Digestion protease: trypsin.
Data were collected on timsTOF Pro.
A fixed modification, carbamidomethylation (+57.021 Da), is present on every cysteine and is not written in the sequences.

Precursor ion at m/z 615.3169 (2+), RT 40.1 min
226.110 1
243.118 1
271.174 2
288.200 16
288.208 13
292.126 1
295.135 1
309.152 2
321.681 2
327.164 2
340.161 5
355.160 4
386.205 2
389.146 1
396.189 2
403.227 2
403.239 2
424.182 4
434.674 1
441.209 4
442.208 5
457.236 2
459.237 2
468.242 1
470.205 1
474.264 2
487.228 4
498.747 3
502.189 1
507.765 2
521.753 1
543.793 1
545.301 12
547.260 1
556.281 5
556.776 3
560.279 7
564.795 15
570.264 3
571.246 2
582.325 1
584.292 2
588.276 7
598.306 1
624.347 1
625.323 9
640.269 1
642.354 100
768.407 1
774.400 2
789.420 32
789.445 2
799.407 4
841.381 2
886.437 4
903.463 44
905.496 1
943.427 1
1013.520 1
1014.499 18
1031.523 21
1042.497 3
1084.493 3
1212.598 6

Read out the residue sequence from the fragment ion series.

The precursor's neutral mass is 1228.619 Da, given m/z 615.3169 and charge 2+.

In the y series, reading runs from the C-terminus and begins at water plus a proton (19.018):
y2 288.200: +269.182 = tentatively L/I + R, order unknown
y3 403.227: +115.027 = D
y4 474.264: +71.037 = A
y5 545.301: +71.037 = A
y6 642.354: +97.053 = P
y7 789.420: +147.066 = F
y8 903.463: +114.043 = N
y9 1031.523: +128.060 = Q
Subtracting the last y ion from MH+: 198.10 = tentatively P + T, order unknown

b series, read from the N-terminus, beginning at a proton (1.007):
b ion 327.164: +326.157 = an open gap
b ion 441.209: +114.045 = N
b ion 588.276: +147.067 = F

Putting the steps together: [198.10 Da]QNFPAAD[269.182 Da]. This is not a full sequence.

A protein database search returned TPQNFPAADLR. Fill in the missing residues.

Gap 198.10 -> TP (198.100)
Gap 269.182 -> LR (269.185)
Peptide mass: 1228.620 Da (calculated).

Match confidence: 99%
Matched peaks:
- y6, 642.354
- y8, 903.463
- y7, 789.420
- y9, 1031.523
- y9-NH3, 1014.499
- y2, 288.200
- y10++, 564.795
- y5, 545.301
- y6-NH3, 625.323
- b5, 588.276
- a5, 560.279
- y10-NH3++, 556.281
- int(PQN), 340.161
- y8-NH3, 886.437
- b4-NH3, 424.182
- int(PAAD), 355.160
- b4, 441.209
- int(PQNF), 487.228
- b5-H2O, 570.264
- y4, 474.264
- y6++, 321.681
- y3, 403.227
- y2-NH3, 271.174
- y3-NH3, 386.205
- y4-NH3, 457.236
- b5-NH3, 571.246
- b3-H2O, 309.152
- b3, 327.164
- int(PAADL), 468.242
- y9-H2O, 1013.520
- y6-H2O, 624.347